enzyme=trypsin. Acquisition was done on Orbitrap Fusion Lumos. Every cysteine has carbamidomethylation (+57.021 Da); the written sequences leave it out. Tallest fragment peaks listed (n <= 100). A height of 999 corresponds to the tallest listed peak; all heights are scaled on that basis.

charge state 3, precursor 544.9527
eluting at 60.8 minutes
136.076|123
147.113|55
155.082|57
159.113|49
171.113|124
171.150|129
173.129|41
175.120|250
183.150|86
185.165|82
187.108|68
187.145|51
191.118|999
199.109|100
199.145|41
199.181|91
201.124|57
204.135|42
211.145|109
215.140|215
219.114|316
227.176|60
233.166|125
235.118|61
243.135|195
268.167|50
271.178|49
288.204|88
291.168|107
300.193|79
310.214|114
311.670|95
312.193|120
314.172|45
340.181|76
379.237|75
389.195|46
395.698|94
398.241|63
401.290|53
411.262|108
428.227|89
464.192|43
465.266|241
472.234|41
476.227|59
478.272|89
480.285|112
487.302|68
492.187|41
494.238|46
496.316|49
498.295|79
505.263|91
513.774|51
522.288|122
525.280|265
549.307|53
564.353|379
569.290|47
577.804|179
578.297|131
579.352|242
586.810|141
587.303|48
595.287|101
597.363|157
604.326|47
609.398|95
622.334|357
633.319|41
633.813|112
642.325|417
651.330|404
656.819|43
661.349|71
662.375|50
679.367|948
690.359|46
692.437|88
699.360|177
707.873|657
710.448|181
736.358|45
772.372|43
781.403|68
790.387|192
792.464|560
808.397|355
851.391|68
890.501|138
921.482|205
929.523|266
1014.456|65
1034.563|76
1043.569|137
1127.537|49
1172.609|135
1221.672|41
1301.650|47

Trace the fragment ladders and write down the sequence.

Precursor (3+) at m/z 544.9527: neutral mass 1631.836 Da.

Here is the y series, read from the C-terminus and starting from water plus a proton (19.018):
y1 175.120: +156.102 = R
y2 288.204: +113.084 = L/I
y3 401.290: +113.086 = L/I
y4 564.353: +163.063 = Y
y6 792.464: +228.111 = a gap that fits D + L/I, or E + V, or M + P (order open)
y7 929.523: +137.059 = H
y8 1043.569: +114.046 = N
y9 1172.609: +129.040 = E
y10 1301.650: +129.041 = E
Between the last y ion and the whole peptide (MH+): 331.19 = a gap that this step does not resolve

From these steps alone: <gap 331.19>EENH<gap 228.111>YLLR. Each L may be isoleucine.

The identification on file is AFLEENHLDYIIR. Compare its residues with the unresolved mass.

331.19 Da is AFL, whose residues add up to 331.190.
228.111 Da is LD, whose residues add up to 228.111.
Its calculated mass is 1631.831 Da, and the precursor gives 1631.836.

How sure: 99%
Annotation: 136.076 (imm. Y); 175.120 (y1+); 191.118 (a2+); 199.181 (II-CO internal); 215.140 (LE-CO internal); 219.114 (b2+); 227.176 (II internal); 243.135 (LE internal); 271.178 (y2-NH3+); 288.204 (y2+); 401.290 (y3+); 465.266 (y7++); 494.238 (ENHL internal); 513.774 (y8-NH3++); 522.288 (y8++); 564.353 (y4+); 577.804 (y9-H2O++); 578.297 (y9-NH3++); 586.810 (y9++); 642.325 (y10-H2O++); 651.330 (y10++); 699.360 (y11-NH3++); 707.873 (y11++); 781.403 (y12++); 792.464 (y6+); 929.523 (y7+); 1043.569 (y8+); 1172.609 (y9+); 1301.650 (y10+)
Likely interfering peptide: TPLVSVLLEGPPHSGK [z=3] - 147.113 (y1+); 199.109 (b2+); 204.135 (y2+); 291.168 (y3+); 312.193 (b3+); 411.262 (b4+); 428.227 (y4+); 498.295 (b5+); 525.280 (y5+); 597.363 (b6+); 622.334 (y6+); 710.448 (b7+); 808.397 (y8+); 921.482 (y9+); 1034.563 (y10+)